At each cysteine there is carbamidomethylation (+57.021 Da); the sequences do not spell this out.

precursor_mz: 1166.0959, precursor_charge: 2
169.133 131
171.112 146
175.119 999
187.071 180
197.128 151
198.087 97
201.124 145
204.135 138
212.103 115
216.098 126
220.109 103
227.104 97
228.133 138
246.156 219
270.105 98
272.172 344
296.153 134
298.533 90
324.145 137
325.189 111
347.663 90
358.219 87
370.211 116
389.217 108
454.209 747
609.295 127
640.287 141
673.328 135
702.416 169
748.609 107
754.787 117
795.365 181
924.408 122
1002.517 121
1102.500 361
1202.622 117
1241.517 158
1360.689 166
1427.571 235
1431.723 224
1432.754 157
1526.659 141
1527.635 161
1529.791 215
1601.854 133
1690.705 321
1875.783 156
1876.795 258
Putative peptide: DASSQLQAVASATVANDISIVDR [90%]
PTMs: none | Calculated monoisotopic mass: 2330.1714 Da | Error: +2.5 ppm | Explained intensity: 26% | Backbone bonds with an ion: 9 of 22 | Source protein: Tektin (CHLREDRAFT_24358, A8J8F6) | Position in protein: 59-81 | Species: Chlamydomonas reinhardtii | Neutral mass: 2330.177 Da
Matched peaks:
175.12,y1
1431.72,y14
187.07,b2
702.42,y6
1360.69,y13
1601.85,y16
1002.52,y9
1202.62,y11
370.21,int. QLQ
389.22,y3

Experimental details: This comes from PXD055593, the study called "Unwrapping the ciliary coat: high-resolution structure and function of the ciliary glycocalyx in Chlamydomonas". Organism(s): Chlamydomonas reinhardtii. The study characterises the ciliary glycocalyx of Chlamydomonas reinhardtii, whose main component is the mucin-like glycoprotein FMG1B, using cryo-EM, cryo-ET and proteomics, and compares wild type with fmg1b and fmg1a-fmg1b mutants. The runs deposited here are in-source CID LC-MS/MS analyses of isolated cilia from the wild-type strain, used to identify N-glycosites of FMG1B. Experimental condition: strain: M32; genotype: wild type; material: isolated cilia. The digest was prepared with trypsin. Spectra were acquired by HCD fragmentation; the instrument was Q Exactive HF.